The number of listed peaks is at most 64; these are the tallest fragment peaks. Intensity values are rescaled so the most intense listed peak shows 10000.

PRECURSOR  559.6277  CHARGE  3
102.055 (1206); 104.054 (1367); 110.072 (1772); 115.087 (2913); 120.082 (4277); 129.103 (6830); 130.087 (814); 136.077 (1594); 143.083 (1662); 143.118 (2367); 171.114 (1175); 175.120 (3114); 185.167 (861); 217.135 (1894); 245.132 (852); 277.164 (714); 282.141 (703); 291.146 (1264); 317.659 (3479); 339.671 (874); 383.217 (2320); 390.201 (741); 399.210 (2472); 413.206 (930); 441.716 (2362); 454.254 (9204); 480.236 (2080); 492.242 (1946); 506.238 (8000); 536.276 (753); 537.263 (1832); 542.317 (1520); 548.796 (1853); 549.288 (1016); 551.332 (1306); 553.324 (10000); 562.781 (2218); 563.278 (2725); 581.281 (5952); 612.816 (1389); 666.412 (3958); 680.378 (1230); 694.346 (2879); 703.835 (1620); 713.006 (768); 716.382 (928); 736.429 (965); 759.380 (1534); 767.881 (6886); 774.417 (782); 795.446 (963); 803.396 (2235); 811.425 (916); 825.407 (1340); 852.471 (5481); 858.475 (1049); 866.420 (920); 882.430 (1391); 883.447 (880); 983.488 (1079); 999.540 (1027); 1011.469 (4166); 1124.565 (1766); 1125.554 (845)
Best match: ARHDTPFGELVAAHR (99%)
Elemental formula: C73H113N25O21; Monoisotopic mass: 1675.8543 Da; Precursor error: +4.2 ppm; Bonds covered: 10 of 14; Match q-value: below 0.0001; Stretches of unproven order: A1-D4, A13-H14
Annotated peaks: imm E 102.055, imm H 110.072, int(AA-CO) 115.087, imm F 120.082, int(AA) 143.083, int(VA-CO) 143.118, int(VA) 171.114, y(1) 175.120, int(PF-CO) 217.135, int(PF) 245.132, y(5)++ 277.164, b(5)-H2O++ 282.141, b(5)++ 291.146, b(6)++ 339.671, y(3) 383.217, b(7)++ 413.206, b(8)++ 441.716, y(4) 454.254, b(4) 480.236, b(9)++ 506.238, y(10)++ 548.796, y(5) 553.324, b(10)++ 562.781, b(5)-H2O 563.278, b(5) 581.281, y(6) 666.412, y(7) 795.446, b(7) 825.407, y(8) 852.471, b(8) 882.430, y(9) 999.540, b(9) 1011.469, b(10) 1124.565

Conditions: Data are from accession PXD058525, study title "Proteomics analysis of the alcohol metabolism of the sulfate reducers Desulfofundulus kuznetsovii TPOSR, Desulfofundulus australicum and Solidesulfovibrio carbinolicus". Conditions of this sample: material: cells; genotype: wild type; treatment: electron donor: methanol; dose: 20 mM; medium: sulfate basal medium with cobalt and vitamin B12; time: mid-exponential phase. The digest was prepared with trypsin. Note that the data were acquired on Orbitrap Exploris 480 with HCD fragmentation.